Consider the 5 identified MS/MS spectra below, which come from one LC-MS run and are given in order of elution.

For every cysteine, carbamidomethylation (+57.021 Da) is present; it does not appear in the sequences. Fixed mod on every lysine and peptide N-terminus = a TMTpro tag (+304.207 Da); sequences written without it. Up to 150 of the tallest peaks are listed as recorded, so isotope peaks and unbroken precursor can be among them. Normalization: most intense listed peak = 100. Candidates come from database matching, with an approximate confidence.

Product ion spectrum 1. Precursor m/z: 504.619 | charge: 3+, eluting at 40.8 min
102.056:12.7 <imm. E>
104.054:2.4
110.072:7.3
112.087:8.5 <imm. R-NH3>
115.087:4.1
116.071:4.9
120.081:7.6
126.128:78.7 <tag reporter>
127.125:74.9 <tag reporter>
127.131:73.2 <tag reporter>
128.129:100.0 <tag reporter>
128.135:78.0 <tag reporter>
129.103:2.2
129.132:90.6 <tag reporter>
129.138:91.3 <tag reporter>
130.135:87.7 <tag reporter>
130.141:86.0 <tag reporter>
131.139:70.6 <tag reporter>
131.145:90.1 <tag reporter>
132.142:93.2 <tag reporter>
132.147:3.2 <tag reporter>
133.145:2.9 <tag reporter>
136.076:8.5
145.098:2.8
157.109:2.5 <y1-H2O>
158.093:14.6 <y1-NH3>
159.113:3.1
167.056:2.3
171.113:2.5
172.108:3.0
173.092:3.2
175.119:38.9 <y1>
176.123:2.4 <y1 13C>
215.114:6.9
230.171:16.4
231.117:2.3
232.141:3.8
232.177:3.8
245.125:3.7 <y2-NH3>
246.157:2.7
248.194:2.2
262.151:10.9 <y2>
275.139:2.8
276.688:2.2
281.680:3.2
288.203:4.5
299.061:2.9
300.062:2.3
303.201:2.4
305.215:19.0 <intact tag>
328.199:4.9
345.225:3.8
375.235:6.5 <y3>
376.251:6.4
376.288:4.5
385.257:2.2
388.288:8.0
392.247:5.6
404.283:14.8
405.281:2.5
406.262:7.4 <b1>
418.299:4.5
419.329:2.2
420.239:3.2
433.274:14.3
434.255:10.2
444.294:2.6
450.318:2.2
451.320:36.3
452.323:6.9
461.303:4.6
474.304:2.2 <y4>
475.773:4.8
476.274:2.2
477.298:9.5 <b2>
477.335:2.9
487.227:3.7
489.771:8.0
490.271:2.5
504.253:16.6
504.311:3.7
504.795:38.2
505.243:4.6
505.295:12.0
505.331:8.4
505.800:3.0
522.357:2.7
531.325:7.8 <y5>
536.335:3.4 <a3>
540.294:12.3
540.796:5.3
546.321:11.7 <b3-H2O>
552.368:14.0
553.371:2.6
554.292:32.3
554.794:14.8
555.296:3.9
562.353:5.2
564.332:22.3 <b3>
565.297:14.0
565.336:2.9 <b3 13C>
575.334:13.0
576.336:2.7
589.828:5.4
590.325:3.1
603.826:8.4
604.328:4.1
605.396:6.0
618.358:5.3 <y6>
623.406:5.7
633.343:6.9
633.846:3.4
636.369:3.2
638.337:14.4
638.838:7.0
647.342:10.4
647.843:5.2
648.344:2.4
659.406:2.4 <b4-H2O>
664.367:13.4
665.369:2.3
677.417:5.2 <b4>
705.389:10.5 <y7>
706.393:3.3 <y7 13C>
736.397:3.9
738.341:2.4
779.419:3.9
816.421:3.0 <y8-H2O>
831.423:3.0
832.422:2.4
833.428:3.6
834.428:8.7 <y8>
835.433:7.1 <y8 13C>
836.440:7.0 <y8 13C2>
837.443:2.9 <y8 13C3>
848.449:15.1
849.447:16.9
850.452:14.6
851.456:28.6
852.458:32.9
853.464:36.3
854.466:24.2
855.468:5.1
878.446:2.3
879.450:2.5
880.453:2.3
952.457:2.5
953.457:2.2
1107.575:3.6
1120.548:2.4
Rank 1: TASIESSGVISR as its M+1 isotope
Conf.: 99%
Share of listed intensity explained: 61%
Stretches of unproven order: none

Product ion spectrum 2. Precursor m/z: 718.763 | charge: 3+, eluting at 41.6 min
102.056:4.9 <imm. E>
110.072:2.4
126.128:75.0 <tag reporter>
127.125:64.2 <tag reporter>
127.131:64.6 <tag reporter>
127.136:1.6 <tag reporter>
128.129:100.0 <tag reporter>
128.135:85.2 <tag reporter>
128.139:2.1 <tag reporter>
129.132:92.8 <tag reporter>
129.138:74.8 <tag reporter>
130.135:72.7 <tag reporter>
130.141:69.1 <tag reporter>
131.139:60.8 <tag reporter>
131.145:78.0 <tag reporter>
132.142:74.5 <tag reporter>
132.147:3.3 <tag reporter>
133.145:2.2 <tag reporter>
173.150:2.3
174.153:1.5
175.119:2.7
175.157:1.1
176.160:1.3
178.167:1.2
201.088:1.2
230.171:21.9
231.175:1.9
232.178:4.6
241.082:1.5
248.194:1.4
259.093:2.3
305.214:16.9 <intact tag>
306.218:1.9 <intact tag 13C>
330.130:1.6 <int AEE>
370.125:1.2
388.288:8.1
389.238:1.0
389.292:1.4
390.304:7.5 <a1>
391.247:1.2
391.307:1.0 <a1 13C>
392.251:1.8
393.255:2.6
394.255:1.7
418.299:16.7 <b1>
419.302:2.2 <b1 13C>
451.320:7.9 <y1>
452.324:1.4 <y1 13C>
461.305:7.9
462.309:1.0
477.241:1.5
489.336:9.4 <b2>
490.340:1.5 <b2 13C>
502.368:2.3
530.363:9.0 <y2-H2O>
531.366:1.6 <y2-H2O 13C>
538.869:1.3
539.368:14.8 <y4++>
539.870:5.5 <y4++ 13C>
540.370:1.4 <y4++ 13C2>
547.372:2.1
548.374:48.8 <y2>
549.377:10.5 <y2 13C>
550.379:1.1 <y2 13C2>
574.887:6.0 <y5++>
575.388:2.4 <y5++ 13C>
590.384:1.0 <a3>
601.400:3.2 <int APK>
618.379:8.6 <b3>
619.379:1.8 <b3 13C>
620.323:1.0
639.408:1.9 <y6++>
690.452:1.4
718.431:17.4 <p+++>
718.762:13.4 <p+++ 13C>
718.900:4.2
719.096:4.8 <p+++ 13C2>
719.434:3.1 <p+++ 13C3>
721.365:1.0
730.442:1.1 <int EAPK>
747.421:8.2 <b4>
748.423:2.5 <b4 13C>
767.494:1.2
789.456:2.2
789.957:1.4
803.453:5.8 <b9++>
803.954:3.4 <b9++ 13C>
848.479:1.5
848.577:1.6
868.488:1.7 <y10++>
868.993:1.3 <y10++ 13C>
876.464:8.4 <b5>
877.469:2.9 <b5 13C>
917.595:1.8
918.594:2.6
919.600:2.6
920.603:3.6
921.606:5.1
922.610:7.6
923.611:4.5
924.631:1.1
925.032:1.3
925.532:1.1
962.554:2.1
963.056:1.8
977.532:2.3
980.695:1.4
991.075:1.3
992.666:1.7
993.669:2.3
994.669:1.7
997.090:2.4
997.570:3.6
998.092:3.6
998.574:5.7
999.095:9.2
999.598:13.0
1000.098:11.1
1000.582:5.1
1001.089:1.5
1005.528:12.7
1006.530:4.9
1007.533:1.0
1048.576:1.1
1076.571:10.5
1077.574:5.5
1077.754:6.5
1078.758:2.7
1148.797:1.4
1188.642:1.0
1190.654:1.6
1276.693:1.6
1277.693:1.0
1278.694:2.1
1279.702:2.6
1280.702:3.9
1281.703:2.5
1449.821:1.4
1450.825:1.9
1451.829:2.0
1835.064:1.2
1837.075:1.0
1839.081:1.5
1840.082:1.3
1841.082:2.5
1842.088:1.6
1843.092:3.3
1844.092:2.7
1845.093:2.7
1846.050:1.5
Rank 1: LAEEEEAPKPK as its M+1 isotope
Conf.: 99%
Share of listed intensity explained: 81%
Species: Arabidopsis thaliana
Stretches of unproven order: P8-K9

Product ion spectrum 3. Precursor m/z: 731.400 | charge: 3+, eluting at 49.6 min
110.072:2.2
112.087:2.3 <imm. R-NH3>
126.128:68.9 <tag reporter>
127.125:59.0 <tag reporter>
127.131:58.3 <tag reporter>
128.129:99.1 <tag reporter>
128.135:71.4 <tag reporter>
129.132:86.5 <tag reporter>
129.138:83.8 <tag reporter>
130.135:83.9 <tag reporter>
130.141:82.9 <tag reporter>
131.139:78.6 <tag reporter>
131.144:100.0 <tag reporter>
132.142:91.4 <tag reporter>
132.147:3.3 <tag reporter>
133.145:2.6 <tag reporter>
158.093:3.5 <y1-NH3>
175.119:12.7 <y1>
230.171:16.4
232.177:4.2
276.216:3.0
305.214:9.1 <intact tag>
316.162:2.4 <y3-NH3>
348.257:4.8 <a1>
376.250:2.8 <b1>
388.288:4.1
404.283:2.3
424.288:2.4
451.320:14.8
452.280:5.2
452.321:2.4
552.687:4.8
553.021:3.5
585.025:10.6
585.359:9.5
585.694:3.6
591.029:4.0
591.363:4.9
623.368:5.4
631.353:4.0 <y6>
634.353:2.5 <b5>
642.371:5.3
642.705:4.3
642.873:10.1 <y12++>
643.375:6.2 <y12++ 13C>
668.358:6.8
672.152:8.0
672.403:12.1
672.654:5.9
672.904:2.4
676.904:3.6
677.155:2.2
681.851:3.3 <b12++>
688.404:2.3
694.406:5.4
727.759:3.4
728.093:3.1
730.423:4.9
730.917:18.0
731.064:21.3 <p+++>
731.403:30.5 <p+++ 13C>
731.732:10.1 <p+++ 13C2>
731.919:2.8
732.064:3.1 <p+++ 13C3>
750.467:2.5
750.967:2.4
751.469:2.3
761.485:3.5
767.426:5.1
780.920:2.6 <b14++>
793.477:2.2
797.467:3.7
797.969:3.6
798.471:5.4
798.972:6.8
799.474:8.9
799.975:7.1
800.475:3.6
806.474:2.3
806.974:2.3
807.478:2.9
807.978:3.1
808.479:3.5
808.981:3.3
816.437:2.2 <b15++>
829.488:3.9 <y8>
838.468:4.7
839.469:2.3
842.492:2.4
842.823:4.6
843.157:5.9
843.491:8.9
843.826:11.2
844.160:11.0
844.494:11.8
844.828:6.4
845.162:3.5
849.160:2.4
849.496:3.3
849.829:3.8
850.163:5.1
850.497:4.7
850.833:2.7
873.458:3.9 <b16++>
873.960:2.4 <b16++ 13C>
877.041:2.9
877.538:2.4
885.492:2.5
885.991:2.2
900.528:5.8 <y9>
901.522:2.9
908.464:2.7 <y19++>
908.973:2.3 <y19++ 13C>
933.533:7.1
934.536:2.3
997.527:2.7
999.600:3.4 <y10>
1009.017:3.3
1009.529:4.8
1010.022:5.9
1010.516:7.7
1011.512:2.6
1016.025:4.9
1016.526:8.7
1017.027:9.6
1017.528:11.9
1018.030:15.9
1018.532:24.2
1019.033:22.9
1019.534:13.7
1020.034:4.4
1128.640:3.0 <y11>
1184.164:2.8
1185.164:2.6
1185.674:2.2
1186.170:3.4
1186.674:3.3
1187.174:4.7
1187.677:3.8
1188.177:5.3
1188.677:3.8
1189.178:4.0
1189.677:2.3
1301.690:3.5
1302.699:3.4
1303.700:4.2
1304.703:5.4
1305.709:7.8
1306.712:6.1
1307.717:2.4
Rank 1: AGGGSGTDREVAVVANLSAR as its M+1 isotope
Conf.: 99%
Share of listed intensity explained: 65%
Stretches of unproven order: G2-S5, G6-D8, L17-A19

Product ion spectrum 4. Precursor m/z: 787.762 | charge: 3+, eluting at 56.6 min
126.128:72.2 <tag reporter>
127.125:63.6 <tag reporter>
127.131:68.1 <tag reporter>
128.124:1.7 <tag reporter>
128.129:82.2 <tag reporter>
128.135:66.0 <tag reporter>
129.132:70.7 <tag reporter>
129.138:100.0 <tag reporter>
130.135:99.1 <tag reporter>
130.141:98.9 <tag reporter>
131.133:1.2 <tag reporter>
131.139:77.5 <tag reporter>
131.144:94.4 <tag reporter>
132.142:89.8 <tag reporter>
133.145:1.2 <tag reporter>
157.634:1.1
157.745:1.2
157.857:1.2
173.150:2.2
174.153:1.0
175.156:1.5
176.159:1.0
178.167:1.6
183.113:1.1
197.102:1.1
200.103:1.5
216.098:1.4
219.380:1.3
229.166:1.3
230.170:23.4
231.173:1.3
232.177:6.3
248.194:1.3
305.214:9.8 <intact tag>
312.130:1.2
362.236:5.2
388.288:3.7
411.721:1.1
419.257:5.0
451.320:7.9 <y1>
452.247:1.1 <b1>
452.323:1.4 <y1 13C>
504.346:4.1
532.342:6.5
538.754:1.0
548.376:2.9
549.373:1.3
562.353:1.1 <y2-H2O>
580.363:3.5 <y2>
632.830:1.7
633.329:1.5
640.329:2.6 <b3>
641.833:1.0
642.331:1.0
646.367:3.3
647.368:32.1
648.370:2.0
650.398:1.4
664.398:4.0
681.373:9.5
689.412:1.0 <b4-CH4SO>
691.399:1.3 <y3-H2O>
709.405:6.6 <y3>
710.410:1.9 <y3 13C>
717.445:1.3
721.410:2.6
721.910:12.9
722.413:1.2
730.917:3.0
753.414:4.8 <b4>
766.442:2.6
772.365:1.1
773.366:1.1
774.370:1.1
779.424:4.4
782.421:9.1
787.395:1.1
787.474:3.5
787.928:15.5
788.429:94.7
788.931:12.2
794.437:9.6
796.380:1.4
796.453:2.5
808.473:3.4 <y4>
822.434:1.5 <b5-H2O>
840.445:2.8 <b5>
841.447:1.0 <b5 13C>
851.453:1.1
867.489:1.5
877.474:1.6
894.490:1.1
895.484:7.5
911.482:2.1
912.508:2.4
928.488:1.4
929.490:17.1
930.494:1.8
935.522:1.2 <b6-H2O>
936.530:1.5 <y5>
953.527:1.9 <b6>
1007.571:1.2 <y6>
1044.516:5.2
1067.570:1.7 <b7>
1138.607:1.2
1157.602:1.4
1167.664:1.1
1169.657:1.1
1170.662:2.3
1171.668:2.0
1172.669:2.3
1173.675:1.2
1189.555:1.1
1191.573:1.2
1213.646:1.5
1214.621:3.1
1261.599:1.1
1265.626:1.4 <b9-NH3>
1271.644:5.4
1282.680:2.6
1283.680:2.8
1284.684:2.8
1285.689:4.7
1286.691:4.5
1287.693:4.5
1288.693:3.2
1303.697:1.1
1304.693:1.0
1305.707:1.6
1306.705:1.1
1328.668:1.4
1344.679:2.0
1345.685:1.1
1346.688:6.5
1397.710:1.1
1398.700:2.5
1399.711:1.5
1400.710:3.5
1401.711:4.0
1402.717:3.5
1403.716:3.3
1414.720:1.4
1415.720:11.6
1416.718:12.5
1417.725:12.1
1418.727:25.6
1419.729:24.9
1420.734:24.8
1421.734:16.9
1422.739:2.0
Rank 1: M[+15.9949]STISLNNTAAQVEEK as its M+1 isotope
Conf.: 90%
Share of listed intensity explained: 64%
Stretches of unproven order: S2-T3, N8-A10

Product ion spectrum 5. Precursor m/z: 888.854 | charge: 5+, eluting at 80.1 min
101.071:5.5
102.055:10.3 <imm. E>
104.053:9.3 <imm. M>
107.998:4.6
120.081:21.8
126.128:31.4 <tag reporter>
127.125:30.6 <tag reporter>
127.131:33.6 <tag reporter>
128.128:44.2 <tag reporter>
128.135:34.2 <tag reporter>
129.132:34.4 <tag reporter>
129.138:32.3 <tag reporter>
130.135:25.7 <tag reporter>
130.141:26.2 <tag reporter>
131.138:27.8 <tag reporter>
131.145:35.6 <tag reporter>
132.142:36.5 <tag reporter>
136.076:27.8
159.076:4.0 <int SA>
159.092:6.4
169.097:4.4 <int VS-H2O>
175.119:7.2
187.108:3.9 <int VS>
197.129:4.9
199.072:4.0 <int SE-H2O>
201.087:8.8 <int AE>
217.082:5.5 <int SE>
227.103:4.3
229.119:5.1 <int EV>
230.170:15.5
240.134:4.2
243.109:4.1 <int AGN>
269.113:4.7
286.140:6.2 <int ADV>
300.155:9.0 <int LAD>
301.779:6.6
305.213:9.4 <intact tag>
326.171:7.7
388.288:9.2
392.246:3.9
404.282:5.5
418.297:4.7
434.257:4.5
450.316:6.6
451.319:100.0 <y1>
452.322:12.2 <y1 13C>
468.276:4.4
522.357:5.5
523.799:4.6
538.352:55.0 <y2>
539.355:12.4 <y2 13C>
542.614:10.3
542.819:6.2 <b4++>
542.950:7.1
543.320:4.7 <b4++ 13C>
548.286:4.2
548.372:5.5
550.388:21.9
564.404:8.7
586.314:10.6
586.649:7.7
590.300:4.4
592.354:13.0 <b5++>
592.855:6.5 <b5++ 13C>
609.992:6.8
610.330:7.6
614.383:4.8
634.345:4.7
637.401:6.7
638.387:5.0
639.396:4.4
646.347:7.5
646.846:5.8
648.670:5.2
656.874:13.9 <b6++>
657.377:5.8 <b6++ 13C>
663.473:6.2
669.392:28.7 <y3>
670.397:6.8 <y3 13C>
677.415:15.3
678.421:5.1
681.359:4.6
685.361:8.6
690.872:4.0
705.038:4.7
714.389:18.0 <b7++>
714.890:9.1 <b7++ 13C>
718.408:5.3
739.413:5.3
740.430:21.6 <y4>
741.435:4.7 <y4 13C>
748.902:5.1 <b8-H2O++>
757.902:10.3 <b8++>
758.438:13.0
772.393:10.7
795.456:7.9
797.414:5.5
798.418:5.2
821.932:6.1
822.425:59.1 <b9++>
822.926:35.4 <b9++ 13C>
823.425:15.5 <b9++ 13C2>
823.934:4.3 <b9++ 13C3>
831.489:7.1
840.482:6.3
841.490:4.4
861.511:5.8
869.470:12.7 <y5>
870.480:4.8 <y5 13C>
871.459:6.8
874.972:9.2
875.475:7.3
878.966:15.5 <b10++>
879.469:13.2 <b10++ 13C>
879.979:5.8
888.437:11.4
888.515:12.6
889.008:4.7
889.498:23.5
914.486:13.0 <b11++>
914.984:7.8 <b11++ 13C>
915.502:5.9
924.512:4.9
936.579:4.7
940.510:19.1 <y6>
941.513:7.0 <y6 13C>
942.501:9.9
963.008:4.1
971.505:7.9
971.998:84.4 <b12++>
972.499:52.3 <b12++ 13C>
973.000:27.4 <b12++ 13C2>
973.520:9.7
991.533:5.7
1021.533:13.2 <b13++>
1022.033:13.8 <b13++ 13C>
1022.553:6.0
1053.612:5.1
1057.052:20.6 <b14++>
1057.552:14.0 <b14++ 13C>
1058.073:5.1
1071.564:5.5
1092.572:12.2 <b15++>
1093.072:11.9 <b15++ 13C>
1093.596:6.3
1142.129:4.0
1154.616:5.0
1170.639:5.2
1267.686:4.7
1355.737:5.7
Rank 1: MSKEVEDSELADVAAVSAGNNDEIGNMIAEAMSK as its M+2 isotope
Conf.: 85%
Other contenders: MSKEVEDSELADVAAVSAGNNDEIGN[+0.9840]MIAEAMSK as its M+1 isotope 5%
A deamidated peptide is hard to tell from a heavier isotope of the unmodified one.
Share of listed intensity explained: 67%
Species: Arabidopsis thaliana
Stretches of unproven order: M1-E4, V16-I28

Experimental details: Sample: Arabidopsis thaliana. Protease: trypsin. Spectra were acquired by HCD fragmentation; the instrument was Q Exactive HF.